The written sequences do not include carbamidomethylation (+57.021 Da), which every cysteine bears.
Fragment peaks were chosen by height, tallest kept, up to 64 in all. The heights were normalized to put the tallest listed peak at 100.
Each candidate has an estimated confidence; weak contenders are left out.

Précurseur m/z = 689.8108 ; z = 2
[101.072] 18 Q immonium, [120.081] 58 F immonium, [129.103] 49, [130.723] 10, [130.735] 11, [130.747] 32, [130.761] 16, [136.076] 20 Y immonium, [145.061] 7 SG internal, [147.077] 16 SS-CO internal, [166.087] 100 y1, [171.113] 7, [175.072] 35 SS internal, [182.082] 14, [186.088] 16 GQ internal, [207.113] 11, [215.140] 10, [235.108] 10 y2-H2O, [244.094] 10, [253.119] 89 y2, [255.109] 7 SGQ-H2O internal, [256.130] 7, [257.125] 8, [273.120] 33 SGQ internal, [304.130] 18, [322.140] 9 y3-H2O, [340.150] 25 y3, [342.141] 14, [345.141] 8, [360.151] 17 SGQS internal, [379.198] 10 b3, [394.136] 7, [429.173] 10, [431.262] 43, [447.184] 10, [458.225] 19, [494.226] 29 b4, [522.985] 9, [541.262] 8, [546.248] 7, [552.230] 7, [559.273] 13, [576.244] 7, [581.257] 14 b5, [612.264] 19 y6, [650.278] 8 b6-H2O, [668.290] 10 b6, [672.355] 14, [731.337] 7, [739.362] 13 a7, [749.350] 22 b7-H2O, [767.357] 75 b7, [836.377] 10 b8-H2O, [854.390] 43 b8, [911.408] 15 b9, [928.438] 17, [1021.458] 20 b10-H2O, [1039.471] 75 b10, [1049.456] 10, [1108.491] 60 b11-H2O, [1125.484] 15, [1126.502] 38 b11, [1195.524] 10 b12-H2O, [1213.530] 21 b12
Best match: SKYDSSVSGQSSF
How sure: very strong
Not ruled out: -
Modified residues: none
Formula: C58H87N15O24
Calculated mass: 1377.6048 Da
Precursor mass error: +1.6 ppm
Bond coverage: 10 of 12
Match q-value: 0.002
Protein: OCIA domain-containing protein 1 (OCIAD1, Q9NX40)
Residues: 132-144
Protein's organism: Homo sapiens
Neutral mass: 1377.607 Da

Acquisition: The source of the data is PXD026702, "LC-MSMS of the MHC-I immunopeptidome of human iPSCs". The sample is from Homo sapiens. No protease was added before measurement. Source instrument: Q Exactive HF.